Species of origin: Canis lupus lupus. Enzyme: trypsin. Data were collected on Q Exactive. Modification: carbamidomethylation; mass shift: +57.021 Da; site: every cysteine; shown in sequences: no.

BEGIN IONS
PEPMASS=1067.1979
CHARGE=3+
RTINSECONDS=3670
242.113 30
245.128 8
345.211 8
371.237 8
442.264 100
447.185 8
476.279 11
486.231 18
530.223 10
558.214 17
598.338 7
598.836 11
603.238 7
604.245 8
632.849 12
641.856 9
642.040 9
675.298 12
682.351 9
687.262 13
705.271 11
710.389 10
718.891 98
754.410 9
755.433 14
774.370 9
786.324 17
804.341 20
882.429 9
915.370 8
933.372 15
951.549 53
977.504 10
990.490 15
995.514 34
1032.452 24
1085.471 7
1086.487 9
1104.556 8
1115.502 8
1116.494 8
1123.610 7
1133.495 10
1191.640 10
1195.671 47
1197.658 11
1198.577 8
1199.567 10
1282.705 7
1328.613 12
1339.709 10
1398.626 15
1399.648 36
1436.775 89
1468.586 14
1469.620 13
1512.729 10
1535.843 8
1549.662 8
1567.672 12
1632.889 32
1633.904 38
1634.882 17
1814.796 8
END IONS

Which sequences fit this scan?
EEGPYEVEVTYDGVPVPGSPFPVEALPPTK
P(correct): 99%

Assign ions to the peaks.
242.113 [int. PGS], 245.128 [int. PF], 345.211 [y3], 442.264 [y4], 447.185 [int. EGPY], 476.279 [y9(2+)], 486.231 [int. PGSPF], 558.214 [b5-H2O], 598.338 [y11(2+)], 598.836 [y11(2+) M+1], 632.849 [y12-H2O(2+)], 641.856 [y12(2+)], 687.262 [b6-H2O], 705.271 [b6], 718.891 [y14(2+)], 755.433 [y7], 786.324 [b7-H2O], 804.341 [b7], 915.370 [b8-H2O], 933.372 [b8], 951.549 [y9], 1032.452 [b9], 1133.495 [b10], 1195.671 [y11], 1282.705 [y12], 1339.709 [y13], 1436.775 [y14], 1535.843 [y15], 1549.662 [b14-H2O], 1567.672 [b14], 1632.889 [y16], 1633.904 [y16 M+1]

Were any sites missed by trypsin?
Count: 0.